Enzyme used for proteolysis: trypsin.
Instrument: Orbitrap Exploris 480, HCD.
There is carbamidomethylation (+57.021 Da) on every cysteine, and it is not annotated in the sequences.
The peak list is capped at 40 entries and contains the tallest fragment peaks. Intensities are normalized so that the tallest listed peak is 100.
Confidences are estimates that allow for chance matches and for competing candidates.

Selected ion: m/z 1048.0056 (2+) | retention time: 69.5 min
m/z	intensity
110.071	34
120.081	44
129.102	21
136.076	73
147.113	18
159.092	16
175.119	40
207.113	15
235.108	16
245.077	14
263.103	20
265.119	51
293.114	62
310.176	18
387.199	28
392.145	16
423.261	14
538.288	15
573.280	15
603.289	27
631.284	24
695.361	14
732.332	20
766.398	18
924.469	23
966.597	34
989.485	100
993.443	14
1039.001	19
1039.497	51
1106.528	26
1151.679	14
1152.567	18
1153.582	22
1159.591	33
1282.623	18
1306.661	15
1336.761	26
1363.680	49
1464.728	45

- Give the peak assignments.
  y1 +R = 175.12, y3 +PD = 387.20, y4 +W = 573.28, y8 = 989.49, y10 +GI = 1159.59, y11 +F = 1306.66, y12 +G = 1363.68, y13 +T = 1464.73, b2 +SF = 235.11, b6 = 631.28, b7 +T = 732.33, b10 +GFG = 993.44, b11 +I = 1106.53, a2 = 207.11, a6 = 603.29, precursor-H2O(2+) = 1039.00, precursor-NH3(2+) = 1039.50, immonium H = 110.07, immonium F = 120.08, immonium W = 159.09

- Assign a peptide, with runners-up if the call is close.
  SFTTGHTGFGIPFATWPDR
How sure: 0.99
Could also be: none close

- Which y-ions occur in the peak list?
  y1, y3, y4, y8, y10, y11, y12 and y13.

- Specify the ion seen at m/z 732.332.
  The ion b7 gives the peak at m/z 732.332; it corresponds to the first 7 residues (SFTTGHT), charge 1+.

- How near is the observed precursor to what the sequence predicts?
  The theoretical m/z is 1048.0052, which gives an error of +0.3 ppm.

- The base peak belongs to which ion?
  For m/z 989.485, the assignment is y8: the last 8 residues (PFATWPDR), charge 1+.